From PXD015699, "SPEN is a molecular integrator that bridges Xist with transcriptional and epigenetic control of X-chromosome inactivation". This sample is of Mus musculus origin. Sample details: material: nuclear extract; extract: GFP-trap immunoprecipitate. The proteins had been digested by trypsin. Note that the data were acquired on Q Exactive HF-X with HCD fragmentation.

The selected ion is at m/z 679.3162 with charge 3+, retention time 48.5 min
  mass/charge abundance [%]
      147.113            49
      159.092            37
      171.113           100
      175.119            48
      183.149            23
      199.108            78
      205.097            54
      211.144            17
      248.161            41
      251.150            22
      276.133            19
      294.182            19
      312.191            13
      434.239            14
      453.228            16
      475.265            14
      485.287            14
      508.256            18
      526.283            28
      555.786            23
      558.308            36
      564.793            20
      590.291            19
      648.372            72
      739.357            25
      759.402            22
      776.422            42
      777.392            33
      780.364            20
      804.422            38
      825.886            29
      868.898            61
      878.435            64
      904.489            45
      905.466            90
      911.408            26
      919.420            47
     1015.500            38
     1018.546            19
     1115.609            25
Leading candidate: TPTSGDFSDLHTQTNWTK
Confidence in the match: 0.99
Molecular formula: C88H130N24O32
Precursor mass error: -0.7 ppm
Cleavages seen: 10 of 17
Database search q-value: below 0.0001
From protein: NHS-like protein 1 (Nhsl1, Q8CAF4)
Organism: Mus musculus
Residues whose order the peaks leave open: T1-P2, S4-D6, F7-D9, Q13-N15
Assigned peaks: 147.113 is y1 | 159.092 is Imm-W | 171.113 is a2 | 199.108 is b2 | 248.161 is y2 | 251.150 is internal LH | 434.239 is y3 | 508.256 is y8^2 | 555.786 is y9-H2O^2 | 564.793 is y9^2 | 739.357 is y12^2 | 777.392 is y6 | 868.898 is y15^2 | 878.435 is y7 | 919.420 is y16^2 | 1015.500 is y8
Another precursor seems to contribute: VGSPLTLTDAQTR, 2+, precursor 679.87. Ions: 175.119 is y1 | 475.265 is y4 | 590.291 is y5 | 804.422 is y7 | 905.466 is y8 | 1018.546 is y9 | 1115.609 is y10